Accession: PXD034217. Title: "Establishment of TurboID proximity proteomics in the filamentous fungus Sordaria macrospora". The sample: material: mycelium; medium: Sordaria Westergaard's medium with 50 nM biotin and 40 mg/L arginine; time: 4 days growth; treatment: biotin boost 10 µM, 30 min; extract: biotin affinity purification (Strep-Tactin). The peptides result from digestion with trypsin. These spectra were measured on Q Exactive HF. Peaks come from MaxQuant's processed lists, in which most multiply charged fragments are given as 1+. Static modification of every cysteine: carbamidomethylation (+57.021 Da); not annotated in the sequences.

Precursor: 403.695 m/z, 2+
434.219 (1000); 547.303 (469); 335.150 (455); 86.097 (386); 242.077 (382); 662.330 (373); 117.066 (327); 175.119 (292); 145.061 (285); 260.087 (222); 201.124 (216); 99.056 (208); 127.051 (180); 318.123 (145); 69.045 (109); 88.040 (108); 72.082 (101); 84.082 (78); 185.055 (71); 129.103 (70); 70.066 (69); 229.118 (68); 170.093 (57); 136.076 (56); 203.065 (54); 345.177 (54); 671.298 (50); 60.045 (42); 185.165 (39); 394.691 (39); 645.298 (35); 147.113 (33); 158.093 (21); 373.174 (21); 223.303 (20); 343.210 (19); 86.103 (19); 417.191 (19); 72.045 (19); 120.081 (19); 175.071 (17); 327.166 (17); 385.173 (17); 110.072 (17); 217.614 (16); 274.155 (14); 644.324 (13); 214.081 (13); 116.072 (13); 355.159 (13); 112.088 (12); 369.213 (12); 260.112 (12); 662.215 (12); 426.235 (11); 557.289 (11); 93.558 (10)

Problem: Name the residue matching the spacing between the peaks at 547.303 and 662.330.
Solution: Difference 115.027, in line with aspartate (D) (residue mass 115.027).

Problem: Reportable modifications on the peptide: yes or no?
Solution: No modification to report.

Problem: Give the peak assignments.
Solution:
| m/z | ion |
|---|---|
| 60.045 | imm. S |
| 72.082 | imm. V |
| 86.097 | imm. L/I |
| 88.040 | imm. D |
| 112.088 | imm. R-NH3 |
| 117.066 | a2 |
| 127.051 | b2-H2O |
| 145.061 | b2 |
| 158.093 | y1-NH3 |
| 175.071 | int SD-CO |
| 175.119 | y1 |
| 185.055 | int SD-H2O |
| 201.124 | int DL-CO |
| 203.065 | int SD |
| 229.118 | int DL |
| 242.077 | b3-H2O |
| 260.087 | b3 |
| 274.155 | y4++ |
| 318.123 | y2-NH3 |
| 335.150 | y2 |
| 345.177 | a4 |
| 355.159 | b4-H2O |
| 373.174 | b4 |
| 394.691 | parent-H2O++ |
| 417.191 | y3-NH3 |
| 434.219 | y3 |
| 547.303 | y4 |
| 644.324 | y5-H2O |
| 645.298 | y5-NH3 |
| 662.330 | y5 |

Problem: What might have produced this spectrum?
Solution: GSDLVCR (confidence 98%)

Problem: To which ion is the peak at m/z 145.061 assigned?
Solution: The ion b2 gives the peak at m/z 145.061; it corresponds to the first 2 residues (GS), charge 1+.